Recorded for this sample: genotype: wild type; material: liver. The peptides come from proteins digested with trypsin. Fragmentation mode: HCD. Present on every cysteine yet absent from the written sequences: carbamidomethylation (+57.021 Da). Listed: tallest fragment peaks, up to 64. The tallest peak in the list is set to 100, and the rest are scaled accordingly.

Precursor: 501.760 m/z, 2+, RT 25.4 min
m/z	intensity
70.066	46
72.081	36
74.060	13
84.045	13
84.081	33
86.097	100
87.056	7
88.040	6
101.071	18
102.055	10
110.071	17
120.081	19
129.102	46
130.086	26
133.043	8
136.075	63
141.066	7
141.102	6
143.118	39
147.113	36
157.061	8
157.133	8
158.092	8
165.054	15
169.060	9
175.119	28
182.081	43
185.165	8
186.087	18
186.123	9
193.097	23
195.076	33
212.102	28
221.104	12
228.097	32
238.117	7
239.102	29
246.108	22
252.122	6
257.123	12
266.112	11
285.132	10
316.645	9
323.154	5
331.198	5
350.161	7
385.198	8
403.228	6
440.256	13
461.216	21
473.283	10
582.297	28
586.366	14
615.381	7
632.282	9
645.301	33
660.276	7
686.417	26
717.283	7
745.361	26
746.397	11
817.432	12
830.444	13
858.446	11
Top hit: ANACLQVAR - 0.75 or something unlisted - 0.25
Ion assignments: imm. V = 72.081, imm. Q-NH3 = 84.045, imm. L/I = 86.097, imm. N = 87.056, imm. Q = 101.071, imm. C(cam) = 133.043, a2 = 158.092, b2-NH3 = 169.060, y1 = 175.119, b2 = 186.087, b3 = 257.123, y4 = 473.283, y5 = 586.366, y6 = 746.397, y7 = 817.432